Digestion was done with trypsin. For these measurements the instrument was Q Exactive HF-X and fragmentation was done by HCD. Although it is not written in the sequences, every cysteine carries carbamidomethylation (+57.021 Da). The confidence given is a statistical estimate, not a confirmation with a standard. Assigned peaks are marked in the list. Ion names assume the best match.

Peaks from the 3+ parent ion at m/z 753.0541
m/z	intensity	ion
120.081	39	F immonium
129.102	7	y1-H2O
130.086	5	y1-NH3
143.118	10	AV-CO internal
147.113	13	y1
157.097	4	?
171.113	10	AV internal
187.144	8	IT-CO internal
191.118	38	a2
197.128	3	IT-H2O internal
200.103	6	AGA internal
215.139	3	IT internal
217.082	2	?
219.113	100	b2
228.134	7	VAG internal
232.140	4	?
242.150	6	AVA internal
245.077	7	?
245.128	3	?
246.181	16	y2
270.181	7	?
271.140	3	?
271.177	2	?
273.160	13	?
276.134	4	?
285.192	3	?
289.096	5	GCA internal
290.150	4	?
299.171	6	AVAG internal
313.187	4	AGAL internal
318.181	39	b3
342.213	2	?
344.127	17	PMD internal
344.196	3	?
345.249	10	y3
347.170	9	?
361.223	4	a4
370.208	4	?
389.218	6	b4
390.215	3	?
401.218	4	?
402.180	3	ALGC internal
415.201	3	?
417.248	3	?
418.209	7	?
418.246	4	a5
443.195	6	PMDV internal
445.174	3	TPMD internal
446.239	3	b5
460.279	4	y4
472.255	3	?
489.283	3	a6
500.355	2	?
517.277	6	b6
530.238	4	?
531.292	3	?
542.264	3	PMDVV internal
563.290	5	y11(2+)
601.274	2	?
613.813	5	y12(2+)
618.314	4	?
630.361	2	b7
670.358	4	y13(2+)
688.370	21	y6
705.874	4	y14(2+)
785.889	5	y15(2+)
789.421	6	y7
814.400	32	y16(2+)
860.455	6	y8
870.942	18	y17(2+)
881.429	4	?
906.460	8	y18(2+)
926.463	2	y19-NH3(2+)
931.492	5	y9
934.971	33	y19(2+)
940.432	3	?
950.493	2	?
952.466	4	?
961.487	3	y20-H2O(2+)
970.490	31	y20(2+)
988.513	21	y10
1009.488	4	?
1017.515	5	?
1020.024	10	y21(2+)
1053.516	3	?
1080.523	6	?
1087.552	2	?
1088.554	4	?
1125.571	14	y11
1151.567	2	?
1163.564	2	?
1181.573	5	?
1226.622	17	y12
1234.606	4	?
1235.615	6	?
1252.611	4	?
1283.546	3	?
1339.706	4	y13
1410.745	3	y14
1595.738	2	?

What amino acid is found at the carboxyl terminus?
The residue is lysine (K).

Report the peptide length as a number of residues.
The peptide is 23 residues long.

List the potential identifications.
FAVAGALGCAITHGAATPMDVVK (very strong)

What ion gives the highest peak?
The peak at m/z 219.113 is b2: the first 2 residues (FA), charge 1+.

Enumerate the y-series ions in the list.
y1, y2, y3, y4, y6, y7, y8, y9, y10, y11, y12, y13, y14, y15, y16, y17, y18, y19, y20 and y21.